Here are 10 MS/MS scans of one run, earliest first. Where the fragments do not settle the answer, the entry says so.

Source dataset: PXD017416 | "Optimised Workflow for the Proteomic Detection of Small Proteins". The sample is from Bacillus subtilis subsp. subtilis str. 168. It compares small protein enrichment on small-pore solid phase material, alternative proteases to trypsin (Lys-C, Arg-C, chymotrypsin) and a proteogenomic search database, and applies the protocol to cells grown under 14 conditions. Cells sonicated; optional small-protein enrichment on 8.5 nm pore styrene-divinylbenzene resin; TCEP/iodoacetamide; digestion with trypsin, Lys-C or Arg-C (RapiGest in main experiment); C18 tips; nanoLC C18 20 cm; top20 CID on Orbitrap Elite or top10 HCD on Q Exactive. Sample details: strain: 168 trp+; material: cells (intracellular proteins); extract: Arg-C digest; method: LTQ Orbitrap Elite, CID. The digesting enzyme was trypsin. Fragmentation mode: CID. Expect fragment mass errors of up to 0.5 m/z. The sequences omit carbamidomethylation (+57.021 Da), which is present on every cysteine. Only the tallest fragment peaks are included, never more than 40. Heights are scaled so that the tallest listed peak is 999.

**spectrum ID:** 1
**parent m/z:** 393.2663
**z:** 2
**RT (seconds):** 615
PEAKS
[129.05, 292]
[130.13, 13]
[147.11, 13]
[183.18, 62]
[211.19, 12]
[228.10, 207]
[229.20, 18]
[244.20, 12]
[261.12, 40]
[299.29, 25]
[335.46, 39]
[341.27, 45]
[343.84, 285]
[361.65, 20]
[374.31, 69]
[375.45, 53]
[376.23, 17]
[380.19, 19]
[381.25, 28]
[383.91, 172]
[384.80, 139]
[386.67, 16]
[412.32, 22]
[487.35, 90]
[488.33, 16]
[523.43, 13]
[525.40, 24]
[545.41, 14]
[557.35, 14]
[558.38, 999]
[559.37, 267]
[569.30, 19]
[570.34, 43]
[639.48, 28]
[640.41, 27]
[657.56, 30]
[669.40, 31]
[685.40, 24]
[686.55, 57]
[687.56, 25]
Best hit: VKALINK
Reliability: strong
Next best: none
Ions assigned:
129.05,y1-H2O
147.11,y1
211.19,b2-NH3
228.10,b2
261.12,y2
299.29,b3
343.84,y6(2+)
374.31,y3
412.32,b4
487.35,y4
488.33,y4 iso1
525.40,b5
558.38,y5
559.37,y5 iso1
639.48,b6
669.40,y6-NH3
686.55,y6
687.56,y6 iso1

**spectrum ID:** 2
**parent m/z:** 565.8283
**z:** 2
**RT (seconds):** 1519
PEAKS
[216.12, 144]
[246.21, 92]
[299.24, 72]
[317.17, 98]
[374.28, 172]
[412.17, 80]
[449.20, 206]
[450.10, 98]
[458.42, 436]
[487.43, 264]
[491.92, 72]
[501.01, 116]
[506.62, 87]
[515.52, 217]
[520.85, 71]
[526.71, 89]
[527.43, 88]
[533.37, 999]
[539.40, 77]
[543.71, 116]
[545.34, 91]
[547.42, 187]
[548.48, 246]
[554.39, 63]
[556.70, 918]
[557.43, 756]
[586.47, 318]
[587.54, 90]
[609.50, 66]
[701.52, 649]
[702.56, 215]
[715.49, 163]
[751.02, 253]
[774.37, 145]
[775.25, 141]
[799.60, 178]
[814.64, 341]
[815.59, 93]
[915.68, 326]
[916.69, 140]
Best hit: TNTLDVLKAR
Reliability: very strong
Next best: none
Ions assigned:
216.12,b2
246.21,y2
299.24,b3-H2O
317.17,b3
374.28,y3
458.42,y8(2+)
487.43,y4
515.52,y9(2+)
545.34,b5
556.70,prec-H2O(2+)
586.47,y5
587.54,y5 iso1
701.52,y6
702.56,y6 iso1
814.64,y7
815.59,y7 iso1
915.68,y8
916.69,y8 iso1

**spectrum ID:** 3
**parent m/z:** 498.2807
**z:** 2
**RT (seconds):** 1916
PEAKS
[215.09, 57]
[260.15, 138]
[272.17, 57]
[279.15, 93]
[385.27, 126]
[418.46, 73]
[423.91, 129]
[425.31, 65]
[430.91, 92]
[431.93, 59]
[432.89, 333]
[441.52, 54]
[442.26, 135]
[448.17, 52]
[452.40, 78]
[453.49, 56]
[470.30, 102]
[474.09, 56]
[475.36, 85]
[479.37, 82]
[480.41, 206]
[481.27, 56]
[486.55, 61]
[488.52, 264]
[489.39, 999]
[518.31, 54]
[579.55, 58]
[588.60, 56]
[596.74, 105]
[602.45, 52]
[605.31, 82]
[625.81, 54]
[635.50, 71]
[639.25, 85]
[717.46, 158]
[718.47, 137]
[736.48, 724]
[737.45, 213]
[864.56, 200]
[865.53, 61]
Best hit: no reliable match

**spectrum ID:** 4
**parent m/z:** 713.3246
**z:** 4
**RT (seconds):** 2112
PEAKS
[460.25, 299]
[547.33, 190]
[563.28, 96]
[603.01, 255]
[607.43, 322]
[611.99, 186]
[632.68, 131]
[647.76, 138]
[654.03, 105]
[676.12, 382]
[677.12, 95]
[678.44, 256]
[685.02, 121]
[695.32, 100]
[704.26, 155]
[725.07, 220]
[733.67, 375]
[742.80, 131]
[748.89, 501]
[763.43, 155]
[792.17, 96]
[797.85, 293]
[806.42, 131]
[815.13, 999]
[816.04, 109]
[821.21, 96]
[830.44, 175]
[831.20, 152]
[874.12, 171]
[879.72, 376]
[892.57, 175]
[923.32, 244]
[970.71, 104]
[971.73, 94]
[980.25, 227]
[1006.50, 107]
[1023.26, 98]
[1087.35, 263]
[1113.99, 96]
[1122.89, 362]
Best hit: TAEAIKMEIGSAEAPEESDNM[+15.9949]EIRGR
Reliability: very weak
Next best: none
Ions assigned:
547.33,y9(2+)
611.99,y10(2+)
725.07,y12(2+)
815.13,b16(2+)
879.72,b17(2+)
923.32,b18(2+) or y17-H2O(2+)
1006.50,y8

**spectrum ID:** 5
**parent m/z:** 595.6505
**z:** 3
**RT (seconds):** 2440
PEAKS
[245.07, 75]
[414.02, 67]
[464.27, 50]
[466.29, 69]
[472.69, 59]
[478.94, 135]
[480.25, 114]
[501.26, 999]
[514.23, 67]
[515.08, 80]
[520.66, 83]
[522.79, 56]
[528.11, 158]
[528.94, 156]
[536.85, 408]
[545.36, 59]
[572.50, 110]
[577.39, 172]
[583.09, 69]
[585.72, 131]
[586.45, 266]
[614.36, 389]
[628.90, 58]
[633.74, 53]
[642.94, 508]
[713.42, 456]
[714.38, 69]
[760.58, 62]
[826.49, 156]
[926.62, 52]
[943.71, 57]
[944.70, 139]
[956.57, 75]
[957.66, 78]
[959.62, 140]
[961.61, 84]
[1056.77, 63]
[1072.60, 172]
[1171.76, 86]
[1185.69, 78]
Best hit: unassigned

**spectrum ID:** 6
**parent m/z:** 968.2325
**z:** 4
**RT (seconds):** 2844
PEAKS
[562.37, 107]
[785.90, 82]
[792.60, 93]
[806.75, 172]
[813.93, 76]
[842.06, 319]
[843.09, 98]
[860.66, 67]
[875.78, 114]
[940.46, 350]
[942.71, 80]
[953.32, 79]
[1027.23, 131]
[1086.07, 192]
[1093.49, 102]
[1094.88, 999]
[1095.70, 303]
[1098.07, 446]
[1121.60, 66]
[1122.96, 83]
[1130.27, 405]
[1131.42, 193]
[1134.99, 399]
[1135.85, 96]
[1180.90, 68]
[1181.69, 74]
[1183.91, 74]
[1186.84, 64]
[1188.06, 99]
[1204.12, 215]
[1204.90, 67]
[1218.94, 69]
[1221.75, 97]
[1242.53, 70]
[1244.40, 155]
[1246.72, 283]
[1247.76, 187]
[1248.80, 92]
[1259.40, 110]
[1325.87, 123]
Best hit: IPLKQPDWDKDQFAPSVYDENHPIGEIYQDIAK
Reliability: strong
Next best: none
Ions assigned:
562.37,b5-H2O
792.60,b7
806.75,b13(2+)
813.93,y14(2+)
842.06,b14(2+)
875.78,b22(3+)
953.32,y16(2+)
1027.23,y26(3+)
1093.49,b9
1094.88,y19(2+)
1122.96,b19(2+)
1130.27,y20(2+)
1180.90,b30(3+)
1221.75,b10
1244.40,b21(2+)
1246.72,y11
1247.76,y11 iso1

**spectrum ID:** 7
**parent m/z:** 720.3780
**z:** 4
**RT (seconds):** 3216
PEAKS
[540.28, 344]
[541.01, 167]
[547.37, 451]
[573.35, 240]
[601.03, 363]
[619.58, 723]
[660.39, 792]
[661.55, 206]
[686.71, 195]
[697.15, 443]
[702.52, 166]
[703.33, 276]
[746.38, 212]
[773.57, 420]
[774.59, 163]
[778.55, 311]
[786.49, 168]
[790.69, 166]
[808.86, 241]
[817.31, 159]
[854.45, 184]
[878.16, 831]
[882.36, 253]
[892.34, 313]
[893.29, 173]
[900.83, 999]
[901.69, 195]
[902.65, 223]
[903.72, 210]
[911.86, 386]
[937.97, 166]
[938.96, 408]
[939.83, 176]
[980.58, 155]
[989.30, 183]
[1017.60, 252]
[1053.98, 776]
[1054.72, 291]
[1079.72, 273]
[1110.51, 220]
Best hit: ASVKEYDTNAPISKEELTELLDLATK
Reliability: strong
Next best: none
Ions assigned:
540.28,b10(2+)
547.37,y5
601.03,y16(3+)
660.39,y6
661.55,y6 iso1
773.57,y7
774.59,y7 iso1
854.45,b23(3+)
878.16,b24(3+)
882.36,b16(2+)
900.83,y16(2+)
902.65,y8
911.86,b25(3+)
938.96,b17(2+)
989.30,b18(2+)
1053.98,b19(2+)
1079.72,b10
1110.51,b20(2+)

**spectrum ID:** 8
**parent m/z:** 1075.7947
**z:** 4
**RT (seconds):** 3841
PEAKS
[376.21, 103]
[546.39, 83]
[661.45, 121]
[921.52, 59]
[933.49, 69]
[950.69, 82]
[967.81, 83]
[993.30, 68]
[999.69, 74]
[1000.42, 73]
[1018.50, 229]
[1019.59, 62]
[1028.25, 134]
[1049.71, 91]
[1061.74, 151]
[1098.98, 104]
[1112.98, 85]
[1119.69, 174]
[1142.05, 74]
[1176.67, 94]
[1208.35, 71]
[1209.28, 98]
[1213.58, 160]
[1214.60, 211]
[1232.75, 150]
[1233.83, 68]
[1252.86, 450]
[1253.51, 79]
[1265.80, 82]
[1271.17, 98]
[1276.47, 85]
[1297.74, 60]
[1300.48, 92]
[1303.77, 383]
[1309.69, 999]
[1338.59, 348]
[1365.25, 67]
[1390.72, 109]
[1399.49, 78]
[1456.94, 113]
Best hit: VRELVVQAGNTGTQDKATDLQSIQDEISALTDEIDGISNR
Reliability: strong
Next best: none
Ions assigned:
376.21,y3
546.39,y5
661.45,y6
933.49,b26(3+)
1018.50,y9
1019.59,y9 iso1
1112.98,b21(2+)
1119.69,y10
1176.67,b33(3+)
1213.58,b23(2+)
1232.75,y11
1233.83,y11 iso1
1297.74,a13
1303.77,y12
1390.72,y13
1399.49,b26(2+)

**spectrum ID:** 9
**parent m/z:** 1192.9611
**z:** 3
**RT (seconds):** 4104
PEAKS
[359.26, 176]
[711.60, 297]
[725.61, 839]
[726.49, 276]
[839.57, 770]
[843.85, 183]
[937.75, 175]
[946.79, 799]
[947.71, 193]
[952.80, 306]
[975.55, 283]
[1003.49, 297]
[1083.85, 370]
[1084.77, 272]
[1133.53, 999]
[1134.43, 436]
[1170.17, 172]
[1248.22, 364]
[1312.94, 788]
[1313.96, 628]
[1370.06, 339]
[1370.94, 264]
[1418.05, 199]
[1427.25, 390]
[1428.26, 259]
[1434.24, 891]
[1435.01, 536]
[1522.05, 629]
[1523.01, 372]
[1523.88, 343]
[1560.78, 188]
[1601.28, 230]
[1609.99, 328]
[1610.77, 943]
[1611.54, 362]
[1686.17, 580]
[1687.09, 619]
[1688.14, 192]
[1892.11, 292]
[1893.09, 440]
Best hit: GVISKILPEEDMPYLPDGTPIDIMLNPLGVPSR
Reliability: strong
Next best: none
Ions assigned:
359.26,y3
711.60,b7
725.61,y7
726.49,y7 iso1
839.57,y8
843.85,b15(2+)
937.75,b9
946.79,y18(2+)
952.80,y9
1003.49,y19(2+)
1083.85,y10
1133.53,y21(2+)
1312.94,b12
1313.96,b12 iso1
1370.06,b25(2+)
1418.05,b26-H2O(2+)
1522.05,y14
1523.01,y14 iso1
1560.78,b29(2+)
1601.28,b30-H2O(2+)
1609.99,b30(2+)
1686.17,b15
1687.09,b15 iso1
1892.11,y18

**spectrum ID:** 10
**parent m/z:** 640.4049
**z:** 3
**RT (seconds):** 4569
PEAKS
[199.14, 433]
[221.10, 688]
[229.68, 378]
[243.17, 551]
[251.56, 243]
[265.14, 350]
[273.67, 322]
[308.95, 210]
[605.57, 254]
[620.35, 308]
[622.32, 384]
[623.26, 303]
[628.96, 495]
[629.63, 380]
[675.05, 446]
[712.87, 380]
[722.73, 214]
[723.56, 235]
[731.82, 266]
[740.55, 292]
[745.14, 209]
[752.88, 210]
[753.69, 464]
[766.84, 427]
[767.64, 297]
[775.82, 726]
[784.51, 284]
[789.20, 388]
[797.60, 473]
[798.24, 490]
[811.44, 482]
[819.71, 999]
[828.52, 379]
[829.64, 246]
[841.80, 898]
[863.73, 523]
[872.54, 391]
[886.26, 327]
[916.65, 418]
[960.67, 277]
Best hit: unknown